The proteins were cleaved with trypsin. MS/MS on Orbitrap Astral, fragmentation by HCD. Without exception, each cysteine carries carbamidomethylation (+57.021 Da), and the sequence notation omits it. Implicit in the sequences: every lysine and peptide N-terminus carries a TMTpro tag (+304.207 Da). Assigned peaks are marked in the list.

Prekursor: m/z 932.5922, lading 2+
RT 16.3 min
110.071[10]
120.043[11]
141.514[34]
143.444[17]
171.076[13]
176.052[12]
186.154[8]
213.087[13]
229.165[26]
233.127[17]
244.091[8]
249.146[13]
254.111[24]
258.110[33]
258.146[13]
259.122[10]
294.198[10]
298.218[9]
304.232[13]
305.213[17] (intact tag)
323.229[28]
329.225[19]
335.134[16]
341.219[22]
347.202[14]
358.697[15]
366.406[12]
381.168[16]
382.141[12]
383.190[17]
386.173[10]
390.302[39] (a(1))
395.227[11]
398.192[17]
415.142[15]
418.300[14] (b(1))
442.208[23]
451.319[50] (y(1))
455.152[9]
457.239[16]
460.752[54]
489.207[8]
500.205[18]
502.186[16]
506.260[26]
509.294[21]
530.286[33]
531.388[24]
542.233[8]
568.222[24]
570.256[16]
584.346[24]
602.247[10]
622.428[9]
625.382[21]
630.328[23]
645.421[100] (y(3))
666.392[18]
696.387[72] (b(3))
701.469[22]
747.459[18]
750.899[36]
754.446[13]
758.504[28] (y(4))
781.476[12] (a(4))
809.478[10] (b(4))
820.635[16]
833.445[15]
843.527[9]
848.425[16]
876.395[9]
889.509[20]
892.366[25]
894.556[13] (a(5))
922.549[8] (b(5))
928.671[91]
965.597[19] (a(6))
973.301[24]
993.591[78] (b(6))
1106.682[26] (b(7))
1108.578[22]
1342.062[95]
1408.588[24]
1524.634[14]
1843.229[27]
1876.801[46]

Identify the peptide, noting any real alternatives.
#1 LYDILALLPPK	99%